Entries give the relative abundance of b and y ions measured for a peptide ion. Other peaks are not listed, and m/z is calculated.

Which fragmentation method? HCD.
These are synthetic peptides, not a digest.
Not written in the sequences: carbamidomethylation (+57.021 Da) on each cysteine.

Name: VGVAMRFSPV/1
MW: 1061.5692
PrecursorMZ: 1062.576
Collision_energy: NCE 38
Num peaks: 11
157.097 10 b2
215.139 51 y2
256.166 54 b3
302.171 8 y3
327.203 40 b4
458.243 11 b5
605.341 10 y5
614.344 50 b6
736.381 6 y6
848.445 11 b8
963.508 100 y9

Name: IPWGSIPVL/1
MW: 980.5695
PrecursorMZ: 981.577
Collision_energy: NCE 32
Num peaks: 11
211.144 21 b2
231.170 3 y2
328.223 45 y3
397.223 13 b3
441.307 9 y4
454.245 19 b4
541.277 100 b5
654.361 60 b6
751.414 2 b7
850.482 9 b8
868.493 9 y8

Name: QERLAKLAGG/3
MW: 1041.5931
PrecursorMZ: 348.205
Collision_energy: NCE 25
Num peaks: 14
133.061 100 y2
204.098 27 y3
258.661 4 y6^2
317.182 12 y4
393.253 27 y8^2
420.259 7 b7^2
445.277 59 y5
455.777 5 b8^2
457.775 65 y9^2
484.288 4 b9^2
516.314 41 y6
598.331 73 b5
629.398 5 y7
726.426 6 b6

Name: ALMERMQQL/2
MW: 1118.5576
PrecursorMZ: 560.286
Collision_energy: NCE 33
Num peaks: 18
132.102 7 y1
185.128 29 b2
260.160 5 y2
316.169 1 b3
388.219 1 y3
430.710 1 b7^2
445.212 1 b4
468.225 1 y7^2
494.739 1 b8^2
519.260 1 y4
601.313 10 b5
675.361 12 y5
732.353 8 b6
804.403 36 y6
860.412 30 b7
935.444 100 y7
988.470 9 b8
1048.528 2 y8

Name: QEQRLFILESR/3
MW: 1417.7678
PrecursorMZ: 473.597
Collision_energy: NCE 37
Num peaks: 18
175.119 32 y1
252.642 1 y4^2
258.108 2 b2
262.151 88 y2
271.638 3 b4^2
391.194 46 y3
401.714 1 b6^2
504.278 100 y4
517.311 9 y8^2
542.268 5 b4
581.341 25 y9^2
617.362 46 y5
645.862 12 y10^2
655.352 6 b5
764.430 15 y6
802.421 6 b6
877.514 7 y7
915.505 1 b7

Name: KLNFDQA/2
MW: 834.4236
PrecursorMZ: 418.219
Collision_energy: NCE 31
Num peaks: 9
218.114 9 y2
242.186 27 b2
309.666 6 b5^2
333.140 4 y3
356.229 63 b3
503.298 48 b4
618.325 100 b5
707.336 23 y6
746.383 9 b6

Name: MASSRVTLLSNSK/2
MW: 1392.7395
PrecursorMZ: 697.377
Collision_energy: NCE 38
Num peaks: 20
147.113 76 y1
203.085 20 b2
234.145 100 y2
290.117 5 b3
348.188 24 y3
435.220 45 y4
533.250 27 b5
548.304 16 y5
631.857 4 y12^2
632.318 5 b6
661.388 4 y6
733.366 34 b7
762.436 3 y7
846.450 70 b8
959.534 61 b9
1046.566 43 b10
1160.609 35 b11
1191.669 12 y11
1247.641 5 b12
1262.706 5 y12

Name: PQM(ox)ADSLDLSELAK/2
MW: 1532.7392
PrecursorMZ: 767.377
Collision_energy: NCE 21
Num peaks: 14
147.113 62 y1
226.119 100 b2
331.234 30 y3
373.154 44 b3
444.191 42 b4
559.218 49 b5
660.393 32 y6
718.851 68 y13^2
775.420 44 y7
975.536 61 y9
1090.563 48 y10
1161.600 40 y11
1308.635 60 y12
1387.641 36 b13

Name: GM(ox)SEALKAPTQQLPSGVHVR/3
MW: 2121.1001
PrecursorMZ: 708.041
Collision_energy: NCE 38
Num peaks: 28
175.119 8 y1
205.064 11 b2
206.127 1 y3^2
274.187 3 y2
292.096 3 b3
327.688 1 y6^2
376.214 11 y7^2
411.246 6 y3
421.139 1 b4
492.176 2 b5
510.315 1 y4
567.336 6 y5
605.260 2 b6
654.368 18 y6
659.865 1 y12^2
695.383 1 y13^2
751.421 100 y7
759.431 2 y14^2
804.392 5 b8
864.505 12 y8
992.564 7 y9
1002.492 2 b10
1120.622 1 y10
1130.551 2 b11
1221.670 1 y11
1258.610 1 b12
1318.723 9 y12
1389.760 3 y13

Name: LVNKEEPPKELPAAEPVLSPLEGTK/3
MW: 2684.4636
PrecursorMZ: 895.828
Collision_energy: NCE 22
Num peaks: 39
147.113 2 y1
213.160 6 b2
305.182 3 y3
327.203 4 b3
434.225 1 y4
455.298 4 b4
520.803 42 y10^2
582.817 4 b10^2
584.340 5 b5
585.324 4 y11^2
639.359 21 b11^2
644.361 8 y6
687.885 4 b12^2
704.888 27 y14^2
713.383 25 b6
723.404 8 b13^2
731.393 15 y7
758.922 15 b14^2
761.430 4 y15^2
810.436 5 b7
823.443 100 b15^2
844.477 10 y8
871.970 5 b16^2
921.504 9 b17^2
943.546 4 y9
978.046 10 b18^2
987.051 15 y19^2
1021.562 4 b19^2
1040.599 69 y10
1051.573 6 y20^2
1116.094 8 y21^2
1169.641 11 y11
1191.152 2 b22^2
1237.163 2 y23^2
1240.678 6 y12
1277.710 13 b11
1311.715 3 y13
1408.768 12 y14
1645.880 8 b15

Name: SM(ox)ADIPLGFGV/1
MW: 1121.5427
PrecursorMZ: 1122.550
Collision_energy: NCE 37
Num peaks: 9
175.108 28 y2
235.075 100 b2
306.112 40 b3
322.176 18 y3
379.198 13 y4
421.139 98 b4
492.282 12 y5
589.334 55 y6
631.276 7 b6

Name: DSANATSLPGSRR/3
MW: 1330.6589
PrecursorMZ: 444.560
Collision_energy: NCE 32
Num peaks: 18
175.119 21 y1
203.066 26 b2
274.103 1 b3
286.667 32 y5^2
343.209 10 y6^2
386.725 36 y7^2
388.146 2 b4
437.249 64 y8^2
459.183 2 b5
472.767 73 y9^2
475.274 5 y4
529.789 100 y10^2
565.307 83 y11^2
572.326 34 y5
608.823 4 y12^2
685.410 4 y6
772.442 5 y7
873.490 2 y8

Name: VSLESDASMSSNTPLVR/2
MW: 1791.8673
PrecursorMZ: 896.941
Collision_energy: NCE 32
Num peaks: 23
175.119 24 y1
187.108 16 b2
274.187 7 y2
300.192 5 b3
387.271 3 y3
429.234 9 b4
484.324 51 y4
585.372 12 y5
631.293 5 b6
699.415 15 y6
702.330 3 b7
786.447 34 y7
789.362 2 b8
873.479 80 y8
1004.519 58 y9
1091.551 100 y10
1162.589 58 y11
1277.615 42 y12
1309.558 1 b13
1364.647 82 y13
1493.690 27 y14
1606.774 5 y15
1693.806 2 y16

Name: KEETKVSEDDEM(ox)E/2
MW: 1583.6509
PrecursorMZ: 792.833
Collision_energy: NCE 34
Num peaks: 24
148.060 30 y1
258.145 11 b2
295.096 100 y2
387.187 13 b3
424.138 11 y3
466.240 2 b8^2
523.754 9 b9^2
539.165 6 y4
581.267 34 b10^2
616.330 35 b5
645.788 33 b11^2
654.192 6 y5
715.398 45 b6
719.306 29 b12^2
783.235 4 y6
802.430 14 b7
870.267 12 y7
931.473 12 b8
969.335 3 y8
1046.500 15 b9
1161.527 20 b10
1198.478 7 y10
1290.570 21 b11
1327.521 5 y11